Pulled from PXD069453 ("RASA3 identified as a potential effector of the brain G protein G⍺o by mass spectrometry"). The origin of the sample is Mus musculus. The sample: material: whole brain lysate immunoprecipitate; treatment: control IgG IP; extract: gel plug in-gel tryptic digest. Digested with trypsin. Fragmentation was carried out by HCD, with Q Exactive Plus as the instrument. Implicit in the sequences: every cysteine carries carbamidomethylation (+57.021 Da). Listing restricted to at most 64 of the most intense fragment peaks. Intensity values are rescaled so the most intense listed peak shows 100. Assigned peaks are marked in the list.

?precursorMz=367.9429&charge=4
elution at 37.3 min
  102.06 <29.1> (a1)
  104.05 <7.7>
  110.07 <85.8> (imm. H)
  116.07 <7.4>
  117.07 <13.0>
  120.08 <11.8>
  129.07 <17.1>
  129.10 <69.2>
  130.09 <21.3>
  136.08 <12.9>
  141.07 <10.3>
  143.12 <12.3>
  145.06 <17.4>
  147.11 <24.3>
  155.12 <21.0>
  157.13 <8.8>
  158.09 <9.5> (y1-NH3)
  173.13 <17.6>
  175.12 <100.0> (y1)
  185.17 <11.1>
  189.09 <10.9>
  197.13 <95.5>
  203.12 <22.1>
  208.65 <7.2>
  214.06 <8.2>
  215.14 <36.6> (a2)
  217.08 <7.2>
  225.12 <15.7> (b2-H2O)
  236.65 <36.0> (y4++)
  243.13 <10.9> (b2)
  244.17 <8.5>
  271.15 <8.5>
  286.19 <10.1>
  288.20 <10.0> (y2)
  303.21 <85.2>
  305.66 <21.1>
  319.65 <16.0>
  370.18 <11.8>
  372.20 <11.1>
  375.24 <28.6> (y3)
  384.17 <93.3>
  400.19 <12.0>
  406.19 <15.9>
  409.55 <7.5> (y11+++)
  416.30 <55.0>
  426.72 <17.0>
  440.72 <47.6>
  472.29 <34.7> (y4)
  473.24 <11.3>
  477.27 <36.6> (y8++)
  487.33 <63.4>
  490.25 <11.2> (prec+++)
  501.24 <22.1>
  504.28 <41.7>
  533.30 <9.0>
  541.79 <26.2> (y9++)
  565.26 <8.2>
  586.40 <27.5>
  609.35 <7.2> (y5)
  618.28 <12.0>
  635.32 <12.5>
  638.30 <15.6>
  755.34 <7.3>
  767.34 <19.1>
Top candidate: ELGSESTRHPSLR - 99%
Modified residues: none; Molecular formula: C60H101N21O22; Calculated monoisotopic mass: 1467.7430 Da; Species: Mus musculus; Order not fixed by the main ion series: E1-L2, G3-S4, S6-R8